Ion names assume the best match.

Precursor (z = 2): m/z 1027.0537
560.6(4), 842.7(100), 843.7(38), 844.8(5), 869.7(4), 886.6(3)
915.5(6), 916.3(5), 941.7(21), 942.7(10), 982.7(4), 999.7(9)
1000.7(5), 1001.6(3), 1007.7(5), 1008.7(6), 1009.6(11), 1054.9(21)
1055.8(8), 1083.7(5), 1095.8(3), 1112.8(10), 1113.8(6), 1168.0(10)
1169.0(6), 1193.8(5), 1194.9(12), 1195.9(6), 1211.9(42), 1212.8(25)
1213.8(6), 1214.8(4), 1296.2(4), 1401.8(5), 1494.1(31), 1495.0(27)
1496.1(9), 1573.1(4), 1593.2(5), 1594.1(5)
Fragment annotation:
842.7,y8
843.7,y8 13C
886.6,b7
941.7,y9
942.7,y9 13C
982.7,b8-17
999.7,b8
1000.7,b8 13C
1054.9,y10
1055.8,y10 13C
1095.8,b9-17
1112.8,b9
1113.8,b9 13C
1168.0,y11
1169.0,y11 13C
1193.8,b10-18
1194.9,b10-17
1195.9,b10-17 13C
1211.9,b10
1212.8,b10 13C
Interpretation: WQEQDAQILVPGDIISIK (confidence 90%)
PTMs: none
Share of listed intensity explained: 69%
Backbone bonds with an ion: 4 of 17
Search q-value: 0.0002
Observed mass: 2052.093 Da
Order not shown by the fragments: W1-Q7, P11-K18

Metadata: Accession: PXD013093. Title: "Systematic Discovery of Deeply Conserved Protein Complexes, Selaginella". In terms of species, the sample is from Selaginella moellendorffii. The protease here was trypsin. The data come from Orbitrap Fusion Lumos. Fragment m/z values are accurate only to about 0.5.